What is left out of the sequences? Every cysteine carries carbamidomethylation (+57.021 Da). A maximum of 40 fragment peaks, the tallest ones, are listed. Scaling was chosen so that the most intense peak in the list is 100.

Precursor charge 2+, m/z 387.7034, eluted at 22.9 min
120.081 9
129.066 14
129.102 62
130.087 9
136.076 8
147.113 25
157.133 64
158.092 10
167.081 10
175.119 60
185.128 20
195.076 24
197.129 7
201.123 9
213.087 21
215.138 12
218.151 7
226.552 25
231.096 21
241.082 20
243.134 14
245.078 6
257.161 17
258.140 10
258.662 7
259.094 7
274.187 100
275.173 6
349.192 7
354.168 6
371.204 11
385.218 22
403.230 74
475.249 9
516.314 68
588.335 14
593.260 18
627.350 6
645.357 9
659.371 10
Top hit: EEQIGAK
How sure: 0.50
Could also be: EEIQGAK [0.45]
Two adjacent residues could be the other way round.
Precursor neutral mass: 773.392 Da
Matched peaks (top candidate):
y1-H2O	129.10
y1-NH3	130.09
y1	147.11
y2-NH3	201.12
y2	218.15
a2	231.10
b2-H2O	241.08
y3-H2O	257.16
y3-NH3	258.14
y5(2+)	258.66
b2	259.09
y3	275.17
y5	516.31
y6-H2O	627.35
y6	645.36

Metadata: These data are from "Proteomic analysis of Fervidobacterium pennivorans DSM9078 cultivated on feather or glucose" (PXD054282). The specimen is from Fervidobacterium pennivorans DSM 9078. Protein digestion was performed with trypsin. Instrument of acquisition: Orbitrap Exploris 480.